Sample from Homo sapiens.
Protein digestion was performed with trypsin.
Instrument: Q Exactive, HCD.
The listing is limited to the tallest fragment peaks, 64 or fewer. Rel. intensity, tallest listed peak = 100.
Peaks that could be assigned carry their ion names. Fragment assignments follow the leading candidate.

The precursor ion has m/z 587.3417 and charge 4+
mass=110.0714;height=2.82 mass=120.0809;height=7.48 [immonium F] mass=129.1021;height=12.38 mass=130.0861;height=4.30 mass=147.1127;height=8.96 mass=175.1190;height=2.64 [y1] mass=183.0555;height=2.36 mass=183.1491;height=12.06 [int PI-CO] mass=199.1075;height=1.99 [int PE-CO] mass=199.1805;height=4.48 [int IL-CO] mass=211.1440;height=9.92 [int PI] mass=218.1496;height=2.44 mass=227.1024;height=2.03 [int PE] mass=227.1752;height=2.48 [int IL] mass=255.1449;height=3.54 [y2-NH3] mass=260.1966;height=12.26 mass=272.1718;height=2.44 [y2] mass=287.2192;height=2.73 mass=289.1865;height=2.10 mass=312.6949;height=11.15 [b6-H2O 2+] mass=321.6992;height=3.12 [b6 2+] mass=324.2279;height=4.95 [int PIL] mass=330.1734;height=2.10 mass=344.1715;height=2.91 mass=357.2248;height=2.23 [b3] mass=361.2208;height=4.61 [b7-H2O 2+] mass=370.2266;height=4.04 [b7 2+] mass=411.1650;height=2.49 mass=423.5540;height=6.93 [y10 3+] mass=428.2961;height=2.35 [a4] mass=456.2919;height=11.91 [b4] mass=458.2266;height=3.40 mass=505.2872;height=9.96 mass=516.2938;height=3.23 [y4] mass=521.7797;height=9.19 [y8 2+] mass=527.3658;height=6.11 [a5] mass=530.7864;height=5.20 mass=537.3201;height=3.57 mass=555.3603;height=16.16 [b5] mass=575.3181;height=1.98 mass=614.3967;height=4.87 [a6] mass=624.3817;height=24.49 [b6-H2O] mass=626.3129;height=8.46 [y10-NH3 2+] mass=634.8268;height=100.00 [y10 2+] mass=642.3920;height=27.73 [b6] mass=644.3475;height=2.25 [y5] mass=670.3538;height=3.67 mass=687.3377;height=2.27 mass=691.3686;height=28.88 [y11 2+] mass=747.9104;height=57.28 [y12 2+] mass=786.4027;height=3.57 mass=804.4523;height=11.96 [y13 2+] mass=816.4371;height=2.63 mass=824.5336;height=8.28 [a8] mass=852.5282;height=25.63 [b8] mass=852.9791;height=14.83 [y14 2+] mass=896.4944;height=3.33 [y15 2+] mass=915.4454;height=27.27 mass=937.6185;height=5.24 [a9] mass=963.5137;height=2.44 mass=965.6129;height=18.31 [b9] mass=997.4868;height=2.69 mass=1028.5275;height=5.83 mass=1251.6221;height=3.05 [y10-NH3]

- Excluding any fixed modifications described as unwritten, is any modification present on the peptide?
  No.

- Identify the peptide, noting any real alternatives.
  1. RSIVVSPILIPENQRQPFPR, 99%

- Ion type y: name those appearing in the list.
  y1, y2, y4, y5, y8, y10, y11, y12, y13, y14 and y15.

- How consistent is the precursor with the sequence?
  A theoretical m/z of 587.3406 puts the error at +1.9 ppm.

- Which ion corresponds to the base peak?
  m/z 634.8268 is y10 2+: the last 10 residues (PENQRQPFPR), charge 2+.

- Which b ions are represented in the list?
  b3, b4, b5, b6, b7, b8 and b9.